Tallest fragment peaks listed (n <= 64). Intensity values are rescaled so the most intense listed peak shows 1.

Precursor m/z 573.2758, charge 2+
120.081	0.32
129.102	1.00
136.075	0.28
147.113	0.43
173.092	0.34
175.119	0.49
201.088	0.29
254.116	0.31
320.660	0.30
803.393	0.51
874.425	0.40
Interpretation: EAAAEQIEER (90%)
Modified residues: none | Theoretical neutral mass: 1144.5360 Da | Mass error: +0.9 ppm | Share of listed intensity explained: 50% | Bonds covered: 4 of 9 | Source protein: RING-type E3 ubiquitin transferase (A0A3Q7GIK4) | Position in protein: 72-81 | Neutral mass: 1144.537 Da | Order not shown by the fragments: E1-A2, E5-E9
Fragment annotation: 803.393 is y6; 175.119 is y1; 874.425 is y7; 173.092 is a2; 254.116 is b3-H2O; 201.088 is b2

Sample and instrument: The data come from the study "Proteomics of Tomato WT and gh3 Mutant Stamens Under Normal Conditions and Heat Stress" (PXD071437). Species: Solanum lycopersicum. Sample details: strain: Micro-Tom; material: stamens from 10 mm floral buds. Peptides were produced with trypsin as the protease. Spectrometer: Q Exactive.